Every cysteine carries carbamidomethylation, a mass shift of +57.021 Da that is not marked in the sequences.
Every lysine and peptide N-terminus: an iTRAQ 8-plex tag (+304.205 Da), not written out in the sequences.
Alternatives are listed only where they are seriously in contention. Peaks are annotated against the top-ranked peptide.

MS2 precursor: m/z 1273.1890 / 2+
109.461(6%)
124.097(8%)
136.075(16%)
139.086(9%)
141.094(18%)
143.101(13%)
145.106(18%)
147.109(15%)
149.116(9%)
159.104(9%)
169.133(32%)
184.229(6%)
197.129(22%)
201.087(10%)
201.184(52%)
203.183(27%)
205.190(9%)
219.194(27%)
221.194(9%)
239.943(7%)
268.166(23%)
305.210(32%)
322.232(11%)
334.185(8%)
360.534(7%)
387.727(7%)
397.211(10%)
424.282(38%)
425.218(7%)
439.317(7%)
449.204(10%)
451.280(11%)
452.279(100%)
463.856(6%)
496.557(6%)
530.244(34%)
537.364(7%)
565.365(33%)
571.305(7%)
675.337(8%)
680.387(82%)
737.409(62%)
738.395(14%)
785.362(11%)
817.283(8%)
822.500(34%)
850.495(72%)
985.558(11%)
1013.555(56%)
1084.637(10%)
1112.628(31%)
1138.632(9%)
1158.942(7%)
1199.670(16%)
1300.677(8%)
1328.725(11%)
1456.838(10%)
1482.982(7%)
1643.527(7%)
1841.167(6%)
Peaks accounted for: 136.075 is imm(Y), 169.133 is int PV-CO, 197.129 is int PV, 201.087 is int AE, 268.166 is int PVA, 305.210 is whole tag, 424.282 is a1, 449.204 is int DGIY, 452.279 is b1, 530.244 is y5, 537.364 is a2, 565.365 is b2, 680.387 is b3, 737.409 is b4, 785.362 is y8, 822.500 is a5, 850.495 is b5, 985.558 is a6, 1013.555 is b6, 1084.637 is a7, 1112.628 is b7, 1199.670 is b8
Proposed peptide: FLDGIYVSEKGPTPVAED, 99%
Modifications: only the fixed ones
Chemical formula: C102[13C]14H181N25[15N]2O36
Monoisotopic mass: 2544.3573 Da
Precursor mass error: +2.4 ppm
Share of listed intensity explained: 64%
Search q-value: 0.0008
Source protein: Large ribosomal subunit protein uL6 alpha-beta domain-containing protein (PHATRDRAFT_19025, B7FUB2)
Measured neutral mass: 2544.363 Da
Residues the ladder does not order: E9-K10, G11-T13, P14-D18

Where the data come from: Source species: Phaeodactylum tricornutum. Recorded for this sample: material: cells. Proteins were cut into peptides with trypsin. The mass spectrometer was LTQ Orbitrap Velos.